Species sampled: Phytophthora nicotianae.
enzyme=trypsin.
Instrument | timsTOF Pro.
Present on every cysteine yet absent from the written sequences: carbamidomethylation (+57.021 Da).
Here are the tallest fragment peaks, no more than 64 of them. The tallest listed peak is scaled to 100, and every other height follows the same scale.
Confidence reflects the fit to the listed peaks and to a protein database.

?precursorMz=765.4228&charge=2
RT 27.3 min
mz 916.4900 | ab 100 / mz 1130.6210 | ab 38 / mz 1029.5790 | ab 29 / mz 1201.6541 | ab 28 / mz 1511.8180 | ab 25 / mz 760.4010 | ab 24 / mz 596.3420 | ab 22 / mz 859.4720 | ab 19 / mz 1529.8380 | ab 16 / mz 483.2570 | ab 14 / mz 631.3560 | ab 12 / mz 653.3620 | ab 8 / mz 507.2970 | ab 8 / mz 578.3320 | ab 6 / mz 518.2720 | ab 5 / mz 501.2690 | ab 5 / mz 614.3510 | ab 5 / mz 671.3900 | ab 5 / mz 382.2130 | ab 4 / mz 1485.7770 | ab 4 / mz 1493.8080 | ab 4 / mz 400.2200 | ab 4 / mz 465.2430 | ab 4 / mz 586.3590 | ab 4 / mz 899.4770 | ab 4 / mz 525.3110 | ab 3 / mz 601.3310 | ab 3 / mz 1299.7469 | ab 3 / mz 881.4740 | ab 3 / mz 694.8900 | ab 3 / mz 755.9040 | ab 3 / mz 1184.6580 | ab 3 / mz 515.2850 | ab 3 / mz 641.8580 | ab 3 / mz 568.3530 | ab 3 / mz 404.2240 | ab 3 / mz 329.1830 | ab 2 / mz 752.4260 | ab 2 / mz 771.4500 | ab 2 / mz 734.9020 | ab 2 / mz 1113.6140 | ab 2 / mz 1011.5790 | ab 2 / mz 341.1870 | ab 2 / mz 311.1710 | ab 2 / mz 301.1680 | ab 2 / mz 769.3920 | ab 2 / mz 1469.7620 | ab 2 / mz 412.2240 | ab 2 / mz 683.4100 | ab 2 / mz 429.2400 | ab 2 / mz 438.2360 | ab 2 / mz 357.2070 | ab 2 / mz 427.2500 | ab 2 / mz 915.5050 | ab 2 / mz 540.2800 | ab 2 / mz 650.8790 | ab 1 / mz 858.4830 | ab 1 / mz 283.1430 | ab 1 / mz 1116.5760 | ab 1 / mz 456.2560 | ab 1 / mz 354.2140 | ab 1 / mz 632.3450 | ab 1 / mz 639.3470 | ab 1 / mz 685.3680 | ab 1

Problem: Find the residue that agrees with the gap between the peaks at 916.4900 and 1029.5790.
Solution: Taking the difference yields 113.0890, in agreement with leucine or isoleucine (L/I), residue mass 113.0841.

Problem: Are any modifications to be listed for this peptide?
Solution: Yes. On the peptide: deamidation on Q10.

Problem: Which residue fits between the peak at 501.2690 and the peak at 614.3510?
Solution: Between the peaks lies a gap of 113.0820, matching leucine or isoleucine (L/I), for which the residue mass is 113.0841.

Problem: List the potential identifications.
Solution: AASVATIGVQ[Deamidated]LNTGAR
Estimated confidence: 99%

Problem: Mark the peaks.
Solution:
404.2240 y4
518.2720 y5
631.3560 y6
760.4010 y7
859.4720 y8
916.4900 y9
1029.5790 y10
515.2850 y10^2+
1130.6210 y11
1201.6541 y12
601.3310 y12^2+
329.1830 b4
400.2200 b5
501.2690 b6
614.3510 b7
899.4770 b10
641.8580 y13-H2O^2+
685.3680 y14-H2O^2+
311.1710 b4-H2O
382.2130 b5-H2O
483.2570 b6-H2O
596.3420 b7-H2O
653.3620 b8-H2O
752.4260 b9-H2O
881.4740 b10-H2O
586.3590 a7
1529.8380 p

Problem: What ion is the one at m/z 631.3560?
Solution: The ion observed at m/z 631.3560 is y6. It represents the last 6 residues (LNTGAR), charge 1+.

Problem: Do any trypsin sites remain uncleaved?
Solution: Missed sites: 0.

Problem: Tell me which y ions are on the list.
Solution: y4, y5, y6, y7, y8, y9, y10, y11 and y12.

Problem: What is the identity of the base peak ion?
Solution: The peak at m/z 916.4900 is y9: the last 9 residues (GVQLNTGAR), charge 1+.